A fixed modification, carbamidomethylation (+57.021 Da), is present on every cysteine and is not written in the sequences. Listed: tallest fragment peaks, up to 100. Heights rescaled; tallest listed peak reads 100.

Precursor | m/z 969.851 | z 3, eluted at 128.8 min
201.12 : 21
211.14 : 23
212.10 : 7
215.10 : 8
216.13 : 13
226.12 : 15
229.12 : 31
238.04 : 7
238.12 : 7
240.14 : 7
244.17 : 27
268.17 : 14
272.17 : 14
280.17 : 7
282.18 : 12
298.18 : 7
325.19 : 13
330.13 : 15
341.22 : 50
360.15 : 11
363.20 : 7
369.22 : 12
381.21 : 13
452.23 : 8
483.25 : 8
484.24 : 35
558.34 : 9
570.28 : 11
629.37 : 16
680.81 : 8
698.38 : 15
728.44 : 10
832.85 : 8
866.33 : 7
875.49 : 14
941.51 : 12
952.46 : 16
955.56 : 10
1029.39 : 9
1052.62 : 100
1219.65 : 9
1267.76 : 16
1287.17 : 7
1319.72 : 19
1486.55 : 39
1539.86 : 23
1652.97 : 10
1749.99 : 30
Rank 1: APISTVDDVEMPIGSQSKPQVVAGALAAR
Chance of being right: 90%
Runners-up: none found
Chemical formula: C125H211N35O42S | Monoisotopic mass: 2906.5172 Da | Explained intensity: 50% | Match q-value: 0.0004 | Measured neutral mass: 2906.531 Da | Order not fixed by the main ion series: A1-I3, V6-M11, G14-Q16, S17-K18, Q20-V21, G24-R29
Interpreted peaks:
268.17: PIG internal
280.17: PIS-18 internal
282.18: b3
298.18: PIS internal
325.19: PQV internal
330.13: VDD internal
341.22: a4
360.15: GSQS internal
369.22: b4
558.34: y6
629.37: y7
728.44: y8
875.49: y18^2
955.56: y10
1052.62: y11
1219.65: y24^2
1267.76: y13
1287.17: b26-18^2
1539.86: y16
1652.97: y17
1749.99: y18

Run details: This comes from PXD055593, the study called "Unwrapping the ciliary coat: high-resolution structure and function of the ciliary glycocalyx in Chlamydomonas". Sample source (organism): Chlamydomonas reinhardtii. Conditions of this sample: strain: M32; genotype: wild type; material: isolated cilia. The peptides come from proteins digested with trypsin. Spectra from Q Exactive HF, fragmentation method HCD.